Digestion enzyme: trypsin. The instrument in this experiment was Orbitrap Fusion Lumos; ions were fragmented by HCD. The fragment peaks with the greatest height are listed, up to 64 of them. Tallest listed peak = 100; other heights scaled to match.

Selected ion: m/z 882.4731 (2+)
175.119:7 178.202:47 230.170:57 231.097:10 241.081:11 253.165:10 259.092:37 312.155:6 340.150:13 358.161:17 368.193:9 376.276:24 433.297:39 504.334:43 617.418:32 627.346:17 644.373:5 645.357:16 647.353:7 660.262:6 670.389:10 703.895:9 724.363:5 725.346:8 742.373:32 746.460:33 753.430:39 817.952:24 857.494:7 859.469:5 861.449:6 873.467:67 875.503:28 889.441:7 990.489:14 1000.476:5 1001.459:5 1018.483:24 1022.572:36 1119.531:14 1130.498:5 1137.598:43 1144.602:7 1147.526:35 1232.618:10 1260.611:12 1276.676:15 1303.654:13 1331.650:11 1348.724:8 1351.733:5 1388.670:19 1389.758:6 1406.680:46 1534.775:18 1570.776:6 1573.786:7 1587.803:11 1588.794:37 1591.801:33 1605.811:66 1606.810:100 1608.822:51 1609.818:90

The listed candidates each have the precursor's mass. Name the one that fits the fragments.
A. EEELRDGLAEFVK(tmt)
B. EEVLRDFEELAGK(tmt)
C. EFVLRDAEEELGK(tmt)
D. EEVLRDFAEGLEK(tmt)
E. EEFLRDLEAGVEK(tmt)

B, sequence EEVLRDFEELAGK(tmt). Match counts for b and y ions: 5 for A, 22 for B, 5 for C, 14 for D and 5 for E.

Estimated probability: 99%
Peak assignments: 873.467: prec-H2O 2+ | 230.170: whole tag | 1137.598: y8 | 504.334: y3 | 753.430: y11 2+ | 433.297: y2 | 259.092: b2 | 1022.572: y7 | 1147.526: b9 | 746.460: y5 | 617.418: y4 | 742.373: b6 | 875.503: y6 | 817.952: y12 2+ | 376.276: y1 | 1018.483: b8 | 1388.670: b12 | 627.346: b5 | 358.161: b3 | 1276.676: y9-NH3 | 990.489: a8 | 1119.531: a9 | 340.150: b3-H2O | 1303.654: a11 | 1260.611: b10 | 1331.650: b11 | 241.081: b2-H2O | 1232.618: a10 | 231.097: a2 | 703.895: y10 2+ | 725.346: b6-NH3 | 857.494: y6-H2O | 889.441: b7 | 647.353: y9 2+ | 1389.758: y10-NH3 | 861.449: a7 | 724.363: b6-H2O | 1001.459: b8-NH3 | 1130.498: b9-NH3 | 1000.476: b8-H2O